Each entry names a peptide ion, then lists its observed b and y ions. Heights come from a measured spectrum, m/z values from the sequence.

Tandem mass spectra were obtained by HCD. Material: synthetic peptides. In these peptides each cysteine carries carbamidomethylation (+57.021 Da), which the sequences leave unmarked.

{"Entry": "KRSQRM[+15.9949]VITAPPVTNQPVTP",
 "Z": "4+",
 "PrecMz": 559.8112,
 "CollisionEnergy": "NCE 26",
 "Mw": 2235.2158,
 "MZ": [116.07,217.12,396.56,413.24,428.91,461.26,494.29,527.97,541.30,558.82,565.98,594.34,608.67,641.02,642.86,674.04,707.72,740.92,756.39,791.45,848.47,912.50],
 "rel": [919,529,110,80,549,320,100,120,90,20,120,999,490,140,90,90,220,500,10,120,150,689],
 "ann": ["y1","y2","b10+++","y4","b11+++","b12+++","b13+++","b14+++","y5","b9++","b15+++","b10++","b16+++","b17+++","b11++","b18+++","b19+++","b13++","y7","b14++","b15++","b16++"]}

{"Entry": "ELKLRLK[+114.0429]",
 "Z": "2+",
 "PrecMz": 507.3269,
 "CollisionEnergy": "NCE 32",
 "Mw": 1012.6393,
 "MZ": [243.13,261.16,374.24,377.25,386.26,442.81,484.31,530.34,640.41,643.42,753.50,771.52,884.60],
 "rel": [60,230,140,30,599,300,40,400,50,999,80,759,30],
 "ann": ["b2","y1","y2","b6++","y5++","y6++","b4","y3","b5","y4","b6","y5","y6"]}

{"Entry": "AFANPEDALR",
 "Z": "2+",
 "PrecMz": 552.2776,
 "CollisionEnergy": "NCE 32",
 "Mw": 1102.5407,
 "MZ": [175.12,219.11,288.20,290.15,350.68,359.24,404.19,407.71,474.27,603.31,700.36,814.41,885.44],
 "rel": [60,450,20,130,300,90,40,40,80,50,999,270,460],
 "ann": ["y1","b2","y2","b3","y6++","y3","b4","y7++","y4","y5","y6","y7","y8"]}